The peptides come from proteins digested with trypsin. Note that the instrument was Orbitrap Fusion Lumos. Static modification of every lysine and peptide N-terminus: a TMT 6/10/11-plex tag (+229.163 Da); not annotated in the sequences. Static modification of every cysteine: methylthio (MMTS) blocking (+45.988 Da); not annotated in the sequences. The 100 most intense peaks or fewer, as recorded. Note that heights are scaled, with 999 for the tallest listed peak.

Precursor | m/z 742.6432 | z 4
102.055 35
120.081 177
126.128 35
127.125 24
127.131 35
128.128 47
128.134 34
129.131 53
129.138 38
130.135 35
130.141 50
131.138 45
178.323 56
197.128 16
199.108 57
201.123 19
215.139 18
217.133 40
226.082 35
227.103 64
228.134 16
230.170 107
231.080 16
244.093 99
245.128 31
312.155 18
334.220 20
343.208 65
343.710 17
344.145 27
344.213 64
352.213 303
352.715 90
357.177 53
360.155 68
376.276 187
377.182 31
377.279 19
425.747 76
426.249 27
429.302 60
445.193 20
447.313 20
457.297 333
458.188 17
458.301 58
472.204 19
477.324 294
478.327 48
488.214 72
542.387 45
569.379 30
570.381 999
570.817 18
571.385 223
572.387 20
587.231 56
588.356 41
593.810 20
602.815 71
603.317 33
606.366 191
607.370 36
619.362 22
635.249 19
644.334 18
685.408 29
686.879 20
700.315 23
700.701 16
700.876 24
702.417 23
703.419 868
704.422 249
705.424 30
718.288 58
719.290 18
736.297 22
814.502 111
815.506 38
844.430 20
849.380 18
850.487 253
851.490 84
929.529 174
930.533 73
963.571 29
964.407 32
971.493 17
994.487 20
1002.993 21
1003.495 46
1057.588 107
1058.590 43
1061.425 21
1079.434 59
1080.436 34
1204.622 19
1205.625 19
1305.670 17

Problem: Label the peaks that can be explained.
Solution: 376.276 y1 +K, 477.324 y2 +T, 606.366 y3 +E, 703.419 y4 +P, 352.213 y4++, 850.487 y5 +F, 425.747 y5++, 963.571 y6 +I, 457.297 b2 +NI, 570.381 b3 +I, 814.502 b5 +PF, 929.529 b6 +D, 1057.588 b7 +Q, 1204.622 b8 +M[Oxidation], 1305.670 b9 +T, 588.356 y3-H2O, 685.408 y4-H2O, 343.208 y4-H2O++, 429.302 a2, 542.387 a3, 197.128 int. TI-H2O, 199.108 int. PE-CO, 215.139 int. TI, 217.133 int. PF-CO, 227.103 int. PE, 228.134 int. LN, 244.093 int. DQ, 245.128 int. PF, 344.145 int. IDD, 357.177 int. LNE, 360.155 int. PFD, 445.193 int. TIDD, 458.188 int. DDLN, 472.204 int. DLNE, 488.214 int. PFDQ, 635.249 int. PFDQM[Oxidation], 736.297 int. PFDQM[Oxidation]T, 102.055 immonium E, 120.081 immonium F, 230.170 cleaved tag, 126.128 reporter, 127.125 reporter, 127.131 reporter, 128.128 reporter, 128.134 reporter, 129.131 reporter, 129.138 reporter, 130.135 reporter, 130.141 reporter, 131.138 reporter, 343.710 y4-H2O++ isotope, 352.715 y4++ isotope, 377.279 y1 isotope, 426.249 y5++ isotope, 458.301 b2 isotope, 478.327 y2 isotope, 571.385 b3 isotope, 572.387 b3 2nd isotope, 607.370 y3 isotope, 704.422 y4 isotope, 705.424 y4 2nd isotope, 815.506 b5 isotope, 851.490 y5 isotope, 930.533 b6 isotope, 1058.590 b7 isotope, 1205.625 b8 isotope

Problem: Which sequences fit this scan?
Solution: NIIPFDQM[Oxidation]TIDDLNEIFPETK
Match confidence: 99%
Competing matches: n/a

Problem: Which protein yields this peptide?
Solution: ATP synthase peripheral stalk subunit d, mitochondrial (Atp5pd, Q9DCX2), residues 124 to 144.

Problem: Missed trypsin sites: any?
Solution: Missed sites: 0.

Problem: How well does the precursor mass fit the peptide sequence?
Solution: Taking 742.6411 as the calculated m/z, the error equals +2.8 ppm.

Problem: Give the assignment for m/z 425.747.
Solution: mz=425.747; ion=y5++; description=the last 5 residues (FPETK), charge 2+